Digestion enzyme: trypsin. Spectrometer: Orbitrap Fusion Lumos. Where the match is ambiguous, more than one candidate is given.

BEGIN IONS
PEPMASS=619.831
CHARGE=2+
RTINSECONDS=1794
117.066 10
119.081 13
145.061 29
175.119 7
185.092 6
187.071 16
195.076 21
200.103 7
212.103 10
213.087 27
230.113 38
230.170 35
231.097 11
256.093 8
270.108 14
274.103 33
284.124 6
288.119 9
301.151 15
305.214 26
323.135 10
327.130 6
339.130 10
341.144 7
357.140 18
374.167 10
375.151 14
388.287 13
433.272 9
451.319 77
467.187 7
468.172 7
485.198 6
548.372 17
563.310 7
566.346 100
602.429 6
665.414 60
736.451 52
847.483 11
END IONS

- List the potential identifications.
  SGETQAVDK(tmtpro)
Est. probability: 99%

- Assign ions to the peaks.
  y1 +K(tmtpro) at 451.319, y2 +D at 566.346, y3 +V at 665.414, y4 +A at 736.451, b2 +SG at 145.061, b3 +E at 274.103, b4 +T at 375.151, y5-NH3 at 847.483, b3-H2O at 256.093, b4-H2O at 357.140, b5-H2O at 485.198, a2 at 117.066, int GE at 187.071, int QA at 200.103, int TQ-H2O at 212.103, int ET-H2O at 213.087, int TQ at 230.113, int ET at 231.097, int GET-H2O at 270.108, int GET at 288.119, int TQA at 301.151, cleaved tag at 305.214

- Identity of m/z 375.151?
  The peak at m/z 375.151 is assigned to b4, which represents the first 4 residues (SGET), charge 1+.